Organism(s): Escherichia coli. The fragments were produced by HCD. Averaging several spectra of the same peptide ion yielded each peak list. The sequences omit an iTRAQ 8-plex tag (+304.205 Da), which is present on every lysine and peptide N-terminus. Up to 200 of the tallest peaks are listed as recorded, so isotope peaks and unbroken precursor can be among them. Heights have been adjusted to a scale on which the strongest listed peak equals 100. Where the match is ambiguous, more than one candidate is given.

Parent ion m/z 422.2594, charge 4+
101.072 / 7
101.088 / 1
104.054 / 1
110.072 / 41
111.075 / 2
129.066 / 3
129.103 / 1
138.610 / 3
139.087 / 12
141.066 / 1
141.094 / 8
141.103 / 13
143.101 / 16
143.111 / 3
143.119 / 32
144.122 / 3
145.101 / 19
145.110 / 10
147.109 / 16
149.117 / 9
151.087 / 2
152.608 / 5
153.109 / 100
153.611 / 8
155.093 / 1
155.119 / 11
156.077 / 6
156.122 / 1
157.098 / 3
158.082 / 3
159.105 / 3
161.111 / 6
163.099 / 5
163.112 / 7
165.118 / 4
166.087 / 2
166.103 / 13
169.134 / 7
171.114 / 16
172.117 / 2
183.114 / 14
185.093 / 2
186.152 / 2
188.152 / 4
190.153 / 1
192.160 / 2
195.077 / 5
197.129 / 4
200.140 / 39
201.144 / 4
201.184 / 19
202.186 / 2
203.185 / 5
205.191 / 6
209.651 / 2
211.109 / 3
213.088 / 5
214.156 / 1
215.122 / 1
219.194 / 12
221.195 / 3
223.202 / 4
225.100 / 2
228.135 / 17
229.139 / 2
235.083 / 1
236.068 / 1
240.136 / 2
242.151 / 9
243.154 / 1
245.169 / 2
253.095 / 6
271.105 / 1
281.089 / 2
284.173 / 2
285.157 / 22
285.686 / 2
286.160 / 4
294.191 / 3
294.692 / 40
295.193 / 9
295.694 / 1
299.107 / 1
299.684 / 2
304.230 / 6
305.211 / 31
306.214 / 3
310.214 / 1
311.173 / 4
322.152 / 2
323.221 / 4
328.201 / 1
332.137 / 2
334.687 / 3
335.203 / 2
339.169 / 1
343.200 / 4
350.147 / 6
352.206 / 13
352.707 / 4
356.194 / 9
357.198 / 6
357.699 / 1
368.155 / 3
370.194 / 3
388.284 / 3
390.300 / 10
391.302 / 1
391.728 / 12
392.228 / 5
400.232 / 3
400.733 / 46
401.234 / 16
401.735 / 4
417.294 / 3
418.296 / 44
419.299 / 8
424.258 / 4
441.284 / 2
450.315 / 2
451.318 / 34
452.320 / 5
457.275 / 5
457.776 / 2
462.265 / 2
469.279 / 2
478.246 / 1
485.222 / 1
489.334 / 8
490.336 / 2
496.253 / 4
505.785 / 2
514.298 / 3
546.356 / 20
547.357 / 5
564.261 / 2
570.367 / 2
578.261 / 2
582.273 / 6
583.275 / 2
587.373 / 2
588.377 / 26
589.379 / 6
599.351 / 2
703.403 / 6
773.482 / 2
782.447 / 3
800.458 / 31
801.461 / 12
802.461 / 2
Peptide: IAGINIPDHK
Reliability: confident, 99%
Runners-up: none close
Modifications: only the fixed ones | Theoretical neutral mass: 1685.0086 Da | Matched intensity: 45% | Bond coverage: 9 of 9 | Protein: Small ribosomal subunit protein uS13 (rpsM, P0A7S9) | Taxon: Escherichia coli | Order not shown by the fragments: none
Explained peaks: y1 +K = 451.318 | y2 +H = 588.377 | y2^2 = 294.692 | y3 +D = 703.403 | y3^2 = 352.206 | y4 +P = 800.458 | y4^2 = 400.733 | y5^2 +I = 457.275 | y6^2 +N = 514.298 | y6^3 = 343.200 | y8^2 +GI = 599.351 | b1 +I = 418.296 | b2 +A = 489.334 | b3 +G = 546.356 | b5 +IN = 773.482 | y2-H2O = 570.367 | y4-H2O = 782.447 | y4-H2O^2 = 391.728 | y6-NH3^2 = 505.785 | a1 = 390.300 | internal-AGI = 242.151 | internal-GIN = 285.157 | internal-PDH = 350.147 | internal-AGIN = 356.194 | immonium H = 110.072 | whole tag = 305.211 | immonium H isotope = 111.075 | internal-AGI isotope = 243.154 | internal-GIN isotope = 286.160 | y2^2 isotope = 295.193 | y2^2 2nd isotope = 295.694 | whole tag isotope = 306.214 | y3^2 isotope = 352.707 | a1 isotope = 391.302 | y4-H2O^2 isotope = 392.228 | y4^2 isotope = 401.234 | y4^2 2nd isotope = 401.735 | b1 isotope = 419.299 | y1 isotope = 452.320 | y5^2 isotope = 457.776 | b2 isotope = 490.336 | b3 isotope = 547.357 | y2 isotope = 589.379 | y4 isotope = 801.461 | y4 2nd isotope = 802.461